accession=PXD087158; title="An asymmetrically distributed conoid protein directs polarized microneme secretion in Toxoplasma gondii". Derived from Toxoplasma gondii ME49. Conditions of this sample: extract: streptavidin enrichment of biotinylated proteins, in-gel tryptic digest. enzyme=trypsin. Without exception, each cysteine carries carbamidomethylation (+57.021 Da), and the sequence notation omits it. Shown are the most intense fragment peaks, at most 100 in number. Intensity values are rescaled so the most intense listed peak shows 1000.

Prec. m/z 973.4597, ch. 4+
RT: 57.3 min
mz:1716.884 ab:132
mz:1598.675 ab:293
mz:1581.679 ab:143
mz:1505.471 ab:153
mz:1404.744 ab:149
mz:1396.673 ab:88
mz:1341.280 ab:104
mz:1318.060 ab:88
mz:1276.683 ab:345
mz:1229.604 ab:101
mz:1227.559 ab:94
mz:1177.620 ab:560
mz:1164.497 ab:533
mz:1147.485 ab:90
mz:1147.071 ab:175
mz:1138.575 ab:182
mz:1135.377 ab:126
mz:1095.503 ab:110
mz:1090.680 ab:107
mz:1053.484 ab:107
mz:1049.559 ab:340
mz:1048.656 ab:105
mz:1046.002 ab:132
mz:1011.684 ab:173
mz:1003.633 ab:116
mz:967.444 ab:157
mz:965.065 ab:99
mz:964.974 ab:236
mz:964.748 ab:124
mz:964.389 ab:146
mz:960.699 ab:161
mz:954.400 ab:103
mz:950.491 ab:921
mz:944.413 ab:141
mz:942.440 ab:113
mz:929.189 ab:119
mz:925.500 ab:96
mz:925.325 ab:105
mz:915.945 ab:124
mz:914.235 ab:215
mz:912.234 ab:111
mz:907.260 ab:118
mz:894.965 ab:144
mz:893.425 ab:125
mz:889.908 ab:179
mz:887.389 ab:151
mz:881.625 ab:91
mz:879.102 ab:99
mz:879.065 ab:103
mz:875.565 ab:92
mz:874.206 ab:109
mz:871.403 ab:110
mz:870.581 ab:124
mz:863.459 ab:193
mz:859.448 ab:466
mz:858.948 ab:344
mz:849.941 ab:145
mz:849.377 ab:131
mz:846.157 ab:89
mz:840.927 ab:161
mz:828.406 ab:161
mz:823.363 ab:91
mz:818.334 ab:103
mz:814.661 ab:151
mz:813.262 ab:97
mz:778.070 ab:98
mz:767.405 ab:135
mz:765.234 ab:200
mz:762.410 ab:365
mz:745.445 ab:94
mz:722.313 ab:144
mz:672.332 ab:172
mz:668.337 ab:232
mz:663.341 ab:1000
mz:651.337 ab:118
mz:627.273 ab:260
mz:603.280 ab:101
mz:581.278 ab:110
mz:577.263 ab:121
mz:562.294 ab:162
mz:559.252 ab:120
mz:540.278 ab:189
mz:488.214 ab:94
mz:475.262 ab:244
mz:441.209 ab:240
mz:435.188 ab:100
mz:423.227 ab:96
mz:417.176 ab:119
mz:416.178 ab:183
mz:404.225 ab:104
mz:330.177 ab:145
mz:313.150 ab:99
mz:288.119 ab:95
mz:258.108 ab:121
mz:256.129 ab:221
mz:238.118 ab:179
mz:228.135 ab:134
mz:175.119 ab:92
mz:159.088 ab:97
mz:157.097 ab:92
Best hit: SAEQPNPYGGYPSSYPASYSAPSQQVQVSTVTSATGAR
Reliability: 0.99
Mods: none
Molecular formula: C168H252N46O61
Mass error: +1.7 ppm
Matched intensity: 54%
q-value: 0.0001
Protein match: Zinc finger (CCCH type) motif-containing protein (TGME49_268570, S8GIG3)
Taxon: Toxoplasma gondii
Observed mass: 3889.810 Da
Interpreted peaks: 663.341 is y7, 950.491 is y10, 1177.620 is y12, 1164.497 is b11, 859.448 is y17++ isotope, 762.410 is y8, 1276.683 is y13, 858.948 is y17++, 1049.559 is y11, 1598.675 is b15, 627.273 is b6, 475.262 is y5, 441.209 is internal-PSQQ, 668.337 is internal-PSQQVQ, 256.129 is internal-PAS, 863.459 is y9, 540.278 is internal-PSQQV, 416.178 is b4, 238.118 is internal-PAS-H2O, 1147.071 is y23++, 562.294 is y6, 887.389 is b8, 1404.744 is y14, 849.941 is y17-H2O++, 944.413 is b9, 228.135 is internal-QV, 1716.884 is y17, 258.108 is internal-EQ, 577.263 is internal-PASYSA, 404.225 is y4, 603.280 is internal-PSSYPA, 435.188 is internal-YPSS, 313.150 is internal-PSQ, 423.227 is y9-H2O++, 288.119 is b3, 175.119 is y1